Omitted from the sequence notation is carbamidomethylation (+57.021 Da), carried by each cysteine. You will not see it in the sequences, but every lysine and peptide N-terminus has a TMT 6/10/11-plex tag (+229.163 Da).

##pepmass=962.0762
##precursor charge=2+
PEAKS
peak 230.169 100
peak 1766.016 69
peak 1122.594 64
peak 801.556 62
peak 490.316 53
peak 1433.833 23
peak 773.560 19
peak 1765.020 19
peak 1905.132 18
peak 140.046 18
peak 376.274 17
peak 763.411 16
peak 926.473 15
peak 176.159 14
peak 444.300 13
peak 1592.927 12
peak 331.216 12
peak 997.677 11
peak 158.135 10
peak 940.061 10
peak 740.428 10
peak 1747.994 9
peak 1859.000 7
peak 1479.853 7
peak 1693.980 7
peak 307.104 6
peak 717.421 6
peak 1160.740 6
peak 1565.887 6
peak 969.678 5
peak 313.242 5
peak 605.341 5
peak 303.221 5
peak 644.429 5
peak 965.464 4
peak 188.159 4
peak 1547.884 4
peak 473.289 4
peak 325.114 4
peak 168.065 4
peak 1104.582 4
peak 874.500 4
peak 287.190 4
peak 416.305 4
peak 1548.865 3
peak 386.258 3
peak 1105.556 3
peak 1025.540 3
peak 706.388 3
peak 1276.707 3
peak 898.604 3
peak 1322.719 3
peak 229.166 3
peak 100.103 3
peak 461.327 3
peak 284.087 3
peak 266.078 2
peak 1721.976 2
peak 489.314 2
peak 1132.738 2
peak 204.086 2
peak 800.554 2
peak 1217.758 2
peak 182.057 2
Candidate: TLKPVYGTDNK - 99%
Modifications: only the fixed ones | Organism: Nematostella vectensis | Residues the ladder does not order: none
Ion assignments: 230.169 whole tag, 303.221 a1, 331.216 b1, 376.274 y1, 416.305 a2, 444.300 b2, 473.289 y2-NH3, 490.316 y2, 605.341 y3, 706.388 y4, 717.421 b9 2+, 740.428 y9 2+, 763.411 y5, 773.560 a3, 801.556 b3, 898.604 b4, 926.473 y6, 969.678 a5, 997.677 b5, 1025.540 y7, 1104.582 y8-H2O, 1122.594 y8, 1132.738 a6, 1160.740 b6, 1217.758 b7, 1433.833 b9, 1479.853 y9, 1547.884 b10, 1592.927 y10

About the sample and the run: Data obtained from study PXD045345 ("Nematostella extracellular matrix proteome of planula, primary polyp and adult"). Source species: Nematostella vectensis. Sample details: material: decellularized mesoglea (extracellular matrix). Proteins were proteolysed with trypsin. Note that the instrument was Q Exactive.